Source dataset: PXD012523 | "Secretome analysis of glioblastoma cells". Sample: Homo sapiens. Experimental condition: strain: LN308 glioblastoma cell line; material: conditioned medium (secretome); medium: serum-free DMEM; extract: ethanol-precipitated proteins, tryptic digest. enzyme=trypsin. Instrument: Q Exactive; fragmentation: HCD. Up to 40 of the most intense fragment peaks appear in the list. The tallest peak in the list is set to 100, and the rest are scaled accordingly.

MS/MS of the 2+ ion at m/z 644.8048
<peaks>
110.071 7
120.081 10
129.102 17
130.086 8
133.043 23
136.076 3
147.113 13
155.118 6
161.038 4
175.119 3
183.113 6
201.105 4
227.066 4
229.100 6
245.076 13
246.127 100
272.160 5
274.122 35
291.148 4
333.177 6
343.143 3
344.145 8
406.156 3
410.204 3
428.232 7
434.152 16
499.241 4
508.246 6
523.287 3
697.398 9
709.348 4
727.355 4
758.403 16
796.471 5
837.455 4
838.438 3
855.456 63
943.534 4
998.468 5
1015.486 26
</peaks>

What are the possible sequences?
C[+57.0215]IC[+57.0215]PPNTIGEK
Assignment confidence: near certain, 99%
Alternatives: -

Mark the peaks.
m/z 147.113: y1+ +K
m/z 333.177: y3+ +GE
m/z 758.403: y7+
m/z 855.456: y8+ +P
m/z 428.232: y8++
m/z 1015.486: y9+ +C[+57.0215]
m/z 508.246: y9++
m/z 274.122: b2+ +C[+57.0215]I
m/z 434.152: b3+ +C[+57.0215]
m/z 129.102: y1-H2O+
m/z 130.086: y1-NH3+
m/z 998.468: y9-NH3+
m/z 499.241: y9-H2O++
m/z 133.043: a1+
m/z 246.127: a2+
m/z 406.156: a3+
m/z 272.160: internal TIG
m/z 410.204: internal PPNT
m/z 523.287: internal PPNTI
Likely also present: EDVFVHQTAIK, charge 2, m/z 643.84; its peaks: b2+ 245.076, b3+ 344.145, y6+ 697.398, y7+ 796.471, y8+ 943.534